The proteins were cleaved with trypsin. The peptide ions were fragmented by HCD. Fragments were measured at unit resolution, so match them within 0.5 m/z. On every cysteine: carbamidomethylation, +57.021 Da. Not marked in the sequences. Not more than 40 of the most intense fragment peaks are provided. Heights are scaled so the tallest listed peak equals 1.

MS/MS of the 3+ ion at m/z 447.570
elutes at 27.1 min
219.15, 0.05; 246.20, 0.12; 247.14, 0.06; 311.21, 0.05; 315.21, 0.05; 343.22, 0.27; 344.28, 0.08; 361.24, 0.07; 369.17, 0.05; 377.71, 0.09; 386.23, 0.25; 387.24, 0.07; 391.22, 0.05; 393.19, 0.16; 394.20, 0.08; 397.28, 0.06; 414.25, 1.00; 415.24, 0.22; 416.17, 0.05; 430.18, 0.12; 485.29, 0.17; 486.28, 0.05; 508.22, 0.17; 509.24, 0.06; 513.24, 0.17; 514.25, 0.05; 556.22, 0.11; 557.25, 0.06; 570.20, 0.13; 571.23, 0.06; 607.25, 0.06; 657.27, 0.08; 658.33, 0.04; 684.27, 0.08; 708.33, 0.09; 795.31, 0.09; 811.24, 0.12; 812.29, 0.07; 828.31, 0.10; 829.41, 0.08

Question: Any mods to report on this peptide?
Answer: Negative.

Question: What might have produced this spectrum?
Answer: RGEAVGNTYFVK
Certainty: 0.99

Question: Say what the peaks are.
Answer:
y2 246.20
y3 393.19
y4 556.22
y5 657.27
y6²⁺ 386.23
y7 828.31
b4 414.25
b5 513.24
b6 570.20
b7 684.27
a3 315.21
b4 13C 415.24
b5 13C 514.25
b6 13C 571.23
y5 13C 658.33

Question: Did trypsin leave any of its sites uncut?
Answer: Missed after R1; count 1.

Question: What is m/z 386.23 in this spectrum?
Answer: m/z 386.23, ion y6²⁺, the last 6 residues (NTYFVK), charge 2+.

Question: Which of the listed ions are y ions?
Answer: y2, y3, y4, y5, y6 and y7.